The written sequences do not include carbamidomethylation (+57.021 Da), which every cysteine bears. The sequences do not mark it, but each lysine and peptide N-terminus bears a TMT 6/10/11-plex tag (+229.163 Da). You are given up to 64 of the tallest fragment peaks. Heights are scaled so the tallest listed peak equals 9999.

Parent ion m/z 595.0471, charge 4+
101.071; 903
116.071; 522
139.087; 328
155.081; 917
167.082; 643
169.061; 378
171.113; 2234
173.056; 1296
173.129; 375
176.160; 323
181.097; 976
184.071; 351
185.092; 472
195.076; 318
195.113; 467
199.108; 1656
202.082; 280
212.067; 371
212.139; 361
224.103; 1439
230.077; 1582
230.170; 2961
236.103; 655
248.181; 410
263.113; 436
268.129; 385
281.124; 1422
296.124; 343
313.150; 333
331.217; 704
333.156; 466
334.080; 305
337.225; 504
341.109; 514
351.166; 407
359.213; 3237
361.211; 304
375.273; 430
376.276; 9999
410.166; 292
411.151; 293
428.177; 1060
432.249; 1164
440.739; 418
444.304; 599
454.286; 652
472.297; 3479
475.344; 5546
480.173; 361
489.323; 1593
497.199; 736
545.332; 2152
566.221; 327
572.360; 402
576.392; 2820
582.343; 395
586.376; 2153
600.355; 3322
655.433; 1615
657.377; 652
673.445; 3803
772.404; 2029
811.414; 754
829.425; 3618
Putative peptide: ELQGDGPPSS[+79.9663]PTNDPTVK
Probability correct: 0.75
Next best: ELQGDGPPS[+79.9663]SPTNDPTVK (0.15); ELQGDGPPSSPT[+79.9663]NDPTVK (0.05)
Protein: Chromodomain-helicase-DNA-binding protein 3 (CHD3, Q12873)
Location: 704-721
Identified fragments for the first candidate:
101.071; 903 immonium Q
116.071; 522 none
139.087; 328 none
155.081; 917 int. GP
167.082; 643 int. PS-H2O
169.061; 378 none
171.113; 2234 int. PT-CO
173.056; 1296 int. GD
173.129; 375 none
176.160; 323 none
181.097; 976 int. PT-H2O
184.071; 351 none
185.092; 472 int. PS
195.076; 318 none
195.113; 467 int. PP
199.108; 1656 int. PT
202.082; 280 int. ND-CO
212.067; 371 none
212.139; 361 none
224.103; 1439 none
230.077; 1582 int. ND
230.170; 2961 tag ion
236.103; 655 none
248.181; 410 none
263.113; 436 none
268.129; 385 none
281.124; 1422 none
296.124; 343 none
313.150; 333 int. PTN
331.217; 704 a1
333.156; 466 none
334.080; 305 none
337.225; 504 y4²⁺
341.109; 514 none
351.166; 407 none
359.213; 3237 b1
361.211; 304 none
375.273; 430 none
376.276; 9999 y1
410.166; 292 none
411.151; 293 none
428.177; 1060 int. PTND
432.249; 1164 none
440.739; 418 none
444.304; 599 a2
454.286; 652 b2-H2O
472.297; 3479 b2
475.344; 5546 y2
480.173; 361 none
489.323; 1593 none
497.199; 736 none
545.332; 2152 none
566.221; 327 none
572.360; 402 a3
576.392; 2820 y3
582.343; 395 b3-H2O
586.376; 2153 none
600.355; 3322 b3
655.433; 1615 y4-H2O
657.377; 652 b4
673.445; 3803 y4
772.404; 2029 b5
811.414; 754 b6-H2O
829.425; 3618 b6

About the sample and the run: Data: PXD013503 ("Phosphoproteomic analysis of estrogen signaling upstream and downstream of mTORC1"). Species sampled: Homo sapiens. The instrument used was Q Exactive.